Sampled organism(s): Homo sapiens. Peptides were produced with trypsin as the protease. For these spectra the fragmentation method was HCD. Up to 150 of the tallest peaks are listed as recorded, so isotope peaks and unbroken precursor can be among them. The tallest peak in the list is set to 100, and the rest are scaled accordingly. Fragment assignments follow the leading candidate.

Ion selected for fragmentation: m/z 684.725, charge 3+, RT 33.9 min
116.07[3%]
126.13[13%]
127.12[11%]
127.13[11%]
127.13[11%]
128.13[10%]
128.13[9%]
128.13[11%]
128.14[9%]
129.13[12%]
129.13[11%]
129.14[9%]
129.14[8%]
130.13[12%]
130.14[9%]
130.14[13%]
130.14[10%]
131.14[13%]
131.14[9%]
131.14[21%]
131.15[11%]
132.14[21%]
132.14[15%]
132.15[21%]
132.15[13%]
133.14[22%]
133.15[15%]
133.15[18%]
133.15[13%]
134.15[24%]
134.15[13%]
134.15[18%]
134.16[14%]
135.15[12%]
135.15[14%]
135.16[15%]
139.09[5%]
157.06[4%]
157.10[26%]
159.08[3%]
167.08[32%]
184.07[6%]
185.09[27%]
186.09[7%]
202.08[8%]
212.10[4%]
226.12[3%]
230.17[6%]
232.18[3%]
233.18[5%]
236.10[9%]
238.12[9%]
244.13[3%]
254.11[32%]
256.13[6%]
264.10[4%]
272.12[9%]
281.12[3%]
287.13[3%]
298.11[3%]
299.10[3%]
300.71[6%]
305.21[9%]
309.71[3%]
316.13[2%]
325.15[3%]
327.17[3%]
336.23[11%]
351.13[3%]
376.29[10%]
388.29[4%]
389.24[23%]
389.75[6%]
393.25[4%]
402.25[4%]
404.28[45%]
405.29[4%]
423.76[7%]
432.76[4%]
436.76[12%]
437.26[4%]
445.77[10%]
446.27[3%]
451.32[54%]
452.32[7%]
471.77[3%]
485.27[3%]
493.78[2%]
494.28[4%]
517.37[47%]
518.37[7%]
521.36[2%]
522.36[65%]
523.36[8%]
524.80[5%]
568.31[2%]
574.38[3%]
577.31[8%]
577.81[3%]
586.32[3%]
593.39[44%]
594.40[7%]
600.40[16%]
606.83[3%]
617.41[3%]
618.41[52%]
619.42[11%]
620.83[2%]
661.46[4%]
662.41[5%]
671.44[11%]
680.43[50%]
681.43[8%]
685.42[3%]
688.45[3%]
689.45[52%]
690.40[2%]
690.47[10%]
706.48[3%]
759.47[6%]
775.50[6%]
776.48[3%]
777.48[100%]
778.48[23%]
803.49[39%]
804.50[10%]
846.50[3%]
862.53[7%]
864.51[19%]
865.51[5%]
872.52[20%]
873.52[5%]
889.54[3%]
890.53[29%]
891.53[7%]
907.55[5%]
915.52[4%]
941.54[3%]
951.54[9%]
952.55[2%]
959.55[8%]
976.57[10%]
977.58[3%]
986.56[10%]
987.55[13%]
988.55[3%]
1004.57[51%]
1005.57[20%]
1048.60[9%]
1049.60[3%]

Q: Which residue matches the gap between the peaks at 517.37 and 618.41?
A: Peak-to-peak difference 101.04; matches threonine (T), residue mass 101.05.

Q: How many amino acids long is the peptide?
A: Residues: 15.

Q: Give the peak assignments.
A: 451.32 y1+, 522.36 y2+, 593.39 y3+, 680.43 y4+, 777.48 y5+, 389.24 y5++, 864.51 y6+, 432.76 y6++, 951.54 y7+, 1048.60 y8+, 524.80 y8++, 404.28 b1+, 517.37 b2+, 618.41 b3+, 689.45 b4+, 803.49 b5+, 890.53 b6+, 1004.57 b7+, 662.41 y4-H2O+, 759.47 y5-H2O+, 846.50 y6-H2O+, 423.76 y6-H2O++, 600.40 b3-H2O+, 671.44 b4-H2O+, 872.52 b6-H2O+, 986.56 b7-H2O+, 987.55 b7-NH3+, 376.29 a1+, 661.46 a4+, 775.50 a5+, 862.53 a6+, 976.57 a7+, 157.10 internal PS-CO, 159.08 internal SA, 167.08 internal PS-H2O, 184.07 internal NS-H2O, 185.09 internal PS, 186.09 internal AN, 202.08 internal NS, 212.10 internal NP, 238.12 internal PSA-H2O, 254.11 internal PSS-H2O, 256.13 internal PSA, 272.12 internal PSS, 287.13 internal TAN, 298.11 internal NSN-H2O, 316.13 internal NSN, 327.17 internal PSAA, 305.21 intact tag, 126.13 reporter, 127.12 reporter, 127.13 reporter, 127.13 reporter, 128.13 reporter, 128.13 reporter, 128.13 reporter, 128.14 reporter, 129.13 reporter, 129.13 reporter, 129.14 reporter, 129.14 reporter, 130.13 reporter, 130.14 reporter, 130.14 reporter, 130.14 reporter, 131.14 reporter, 131.14 reporter, 131.14 reporter, 131.15 reporter, 132.14 reporter, 132.14 reporter, 132.15 reporter, 132.15 reporter, 133.14 reporter, 133.15 reporter, 133.15 reporter, 133.15 reporter, 134.15 reporter, 134.15 reporter, 134.15 reporter, 134.16 reporter, 135.15 reporter, 135.15 reporter, 135.16 reporter, 389.75 y5++ iso1, 405.29 b1+ iso1, 452.32 y1+ iso1, 518.37 b2+ iso1, 523.36 y2+ iso1, 594.40 y3+ iso1, 619.42 b3+ iso1, 681.43 y4+ iso1, 778.48 y5+ iso1, 804.50 b5+ iso1, 865.51 y6+ iso1, 873.52 b6-H2O+ iso1, 891.53 b6+ iso1, 952.55 y7+ iso1, 977.58 a7+ iso1, 988.55 b7-NH3+ iso1, 1005.57 b7+ iso1, 1049.60 y8+ iso1

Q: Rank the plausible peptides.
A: [TMTpro]-VLTANSNPSSPSAAK[TMTpro]
Estimated probability: 99%

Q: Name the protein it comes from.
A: MRG/MORF4L-binding protein (MRGBP, Q9NV56), residues 186 to 200.

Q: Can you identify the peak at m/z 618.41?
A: m/z 618.41 is assigned as b3+, that is, the first 3 residues (VLT), charge 1+.

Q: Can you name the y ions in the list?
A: y1, y2, y3, y4, y5, y6, y7 and y8.